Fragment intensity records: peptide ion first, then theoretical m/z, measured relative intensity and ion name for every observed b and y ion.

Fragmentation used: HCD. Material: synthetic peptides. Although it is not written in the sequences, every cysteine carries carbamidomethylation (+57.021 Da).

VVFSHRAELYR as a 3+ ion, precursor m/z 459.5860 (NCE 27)
175.119(2%) y1
199.144(6%) b2
338.182(1%) y2
346.213(1%) b3
363.706(1%) b6 2+
399.224(1%) b7 2+
404.227(1%) y6 2+
451.266(1%) y3
463.746(1%) b8 2+
472.757(3%) y7 2+
516.273(13%) y8 2+
520.288(1%) b9 2+
580.309(1%) y4
589.807(100%) y9 2+
639.341(21%) y10 2+
651.346(1%) y5

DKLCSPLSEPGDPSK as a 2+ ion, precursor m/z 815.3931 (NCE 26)
147.113(7%) y1
234.145(4%) y2
244.129(18%) b2
331.198(100%) y3
357.213(21%) b3
446.225(2%) y4
517.244(21%) b4
600.299(62%) y6
604.276(21%) b5
637.290(2%) y12 2+
693.832(7%) y13 2+
729.341(7%) y7
757.880(20%) y14 2+
814.413(10%) b7
816.373(34%) y8
901.445(6%) b8
929.457(3%) y9
1026.510(50%) y10
1030.487(37%) b9
1113.542(31%) y11
1184.562(4%) b11
1273.573(30%) y12
1299.589(54%) b12
1386.657(16%) y13

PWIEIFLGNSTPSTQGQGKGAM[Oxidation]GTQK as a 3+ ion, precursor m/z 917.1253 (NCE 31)
147.113(4%) y1
275.171(4%) y2
284.139(100%) b2
376.219(2%) y3
397.223(31%) b3
433.241(5%) y4
526.266(52%) b4
539.769(2%) y11 2+
580.276(5%) y5
639.350(21%) b5
654.322(2%) y13 2+
708.334(11%) y7
746.365(25%) y15 2+
786.419(16%) b6
796.888(6%) y16 2+
836.429(5%) y8
840.404(5%) y17 2+
893.451(9%) y9
897.426(3%) y18 2+
899.503(5%) b7
925.937(17%) y19 2+
982.479(8%) y20 2+
1056.013(10%) y21 2+
1078.531(10%) y11
1112.555(4%) y22 2+
1491.722(12%) y15
1679.802(2%) y17

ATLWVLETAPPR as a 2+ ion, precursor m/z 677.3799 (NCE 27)
173.092(4%) b2
175.119(5%) y1
272.172(6%) y2
286.176(4%) b3
369.224(93%) y3
440.262(22%) y4
472.255(23%) b4
534.795(7%) y9 2+
541.309(29%) y5
571.324(18%) b5
591.338(2%) y10 2+
670.352(47%) y6
684.408(6%) b6
783.436(100%) y7
813.451(5%) b7
882.504(70%) y8
914.498(3%) b8
985.535(3%) b9
1068.584(33%) y9
1181.668(5%) y10

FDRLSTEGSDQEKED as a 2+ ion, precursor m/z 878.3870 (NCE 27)
391.182(21%) y3
419.204(8%) b3
520.225(9%) y4
648.284(10%) y5
747.339(35%) y13 2+
747.347(35%) b13 2+
811.868(100%) b14 2+
849.410(20%) b7
906.432(10%) b8
907.364(7%) y8
993.464(7%) b9
1108.491(27%) b10
1236.549(17%) b11
1365.592(41%) b12

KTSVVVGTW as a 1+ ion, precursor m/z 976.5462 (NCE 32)
205.097(9%) y1
230.150(9%) b2
306.145(10%) y2
317.182(7%) b3
363.166(6%) y3
416.250(39%) b4
462.235(6%) y4
515.319(100%) b5
561.303(6%) y5
614.387(85%) b6
671.409(24%) b7
772.456(33%) b8

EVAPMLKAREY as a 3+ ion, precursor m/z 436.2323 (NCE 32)
182.081(11%) y1
333.682(6%) y5 2+
390.224(10%) y6 2+
455.744(26%) y7 2+
467.225(4%) y3
504.271(100%) y8 2+
538.262(32%) y4
539.789(38%) y9 2+
589.324(1%) y10 2+
666.357(49%) y5
779.441(58%) y6
910.482(33%) y7
1007.534(4%) y8

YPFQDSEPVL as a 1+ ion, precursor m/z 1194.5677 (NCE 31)
231.170(9%) y2
261.123(40%) b2
328.223(44%) y3
408.192(24%) b3
457.266(8%) y4
536.250(45%) b4
651.277(68%) b5
738.309(24%) b6
867.352(100%) b7
964.405(14%) b8
1063.473(18%) b9

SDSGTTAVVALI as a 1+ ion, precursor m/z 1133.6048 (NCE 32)
203.066(3%) b2
245.186(7%) y2
290.098(7%) b3
316.223(3%) y3
347.120(4%) b4
415.292(2%) y4
448.167(13%) b5
549.215(14%) b6
620.252(100%) b7
719.321(100%) b8
818.389(40%) b9
889.426(37%) b10
1002.510(8%) b11

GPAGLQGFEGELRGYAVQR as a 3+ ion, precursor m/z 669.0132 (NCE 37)
155.081(82%) b2
175.119(55%) y1
226.119(43%) b3
283.140(28%) b4
303.178(10%) y2
396.224(13%) b5
402.246(6%) y3
425.238(3%) y7 2+
473.283(11%) y4
481.780(42%) y8 2+
524.283(3%) b6
546.301(3%) y9 2+
574.812(48%) y10 2+
636.346(5%) y5
639.333(14%) y11 2+
693.368(32%) y6
712.868(13%) y12 2+
741.378(100%) y13 2+
766.878(1%) b15 2+
805.408(74%) y14 2+
849.469(1%) y7
857.415(1%) b9
861.950(28%) y15 2+
890.460(77%) y16 2+
925.979(56%) y17 2+
962.553(2%) y8
974.505(2%) y18 2+
1148.617(1%) y10
1481.750(1%) y13

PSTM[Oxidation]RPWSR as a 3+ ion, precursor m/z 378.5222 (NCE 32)
175.119(53%) y1
185.092(21%) b2
262.151(10%) y2
273.145(10%) y4 2+
286.140(1%) b3
295.142(3%) b5 2+
351.196(11%) y5 2+
424.713(5%) y6 2+
448.230(14%) y3
475.237(18%) y7 2+
518.753(71%) y8 2+
545.283(100%) y4